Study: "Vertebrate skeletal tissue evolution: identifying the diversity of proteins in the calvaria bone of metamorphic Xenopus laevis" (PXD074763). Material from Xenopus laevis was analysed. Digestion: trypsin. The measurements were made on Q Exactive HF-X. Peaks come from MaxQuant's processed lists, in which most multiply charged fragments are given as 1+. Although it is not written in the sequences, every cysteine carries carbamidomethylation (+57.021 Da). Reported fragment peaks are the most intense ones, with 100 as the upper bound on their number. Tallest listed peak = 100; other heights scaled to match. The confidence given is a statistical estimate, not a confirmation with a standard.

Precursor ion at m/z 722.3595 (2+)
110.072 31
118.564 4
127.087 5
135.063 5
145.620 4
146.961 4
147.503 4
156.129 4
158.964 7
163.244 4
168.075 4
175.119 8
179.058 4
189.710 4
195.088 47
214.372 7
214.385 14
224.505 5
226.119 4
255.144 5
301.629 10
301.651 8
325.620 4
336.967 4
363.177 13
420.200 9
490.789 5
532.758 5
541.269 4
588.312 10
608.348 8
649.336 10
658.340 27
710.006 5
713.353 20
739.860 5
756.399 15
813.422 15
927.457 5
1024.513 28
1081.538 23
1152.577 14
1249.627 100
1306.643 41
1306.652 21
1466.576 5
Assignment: HGPAGPNGPAGTTGPR (99%)
Formula: C60H94N22O20
Error: +2.1 ppm
Explained intensity: 64%
Cleavages seen: 10 of 15
Observed mass: 1442.704 Da
Peptide ends: one end was not made by the enzyme
Residues the ladder does not order: P9-A10, G11-P15
Identified fragments: 110.072 is imm H, 175.119 is y_1+, 195.088 is b_2+, 226.119 is int. GPA, 255.144 is y_2-NH3+, 363.177 is b_4+, 420.200 is b_5+, 532.758 is y_12-NH3++, 541.269 is y_12++, 588.312 is y_6+, 713.353 is precursor-H2O++, 756.399 is y_8+, 813.422 is y_9+, 927.457 is y_10+, 1024.513 is y_11+, 1081.538 is y_12+, 1152.577 is y_13+, 1249.627 is y_14+, 1306.652 is y_15+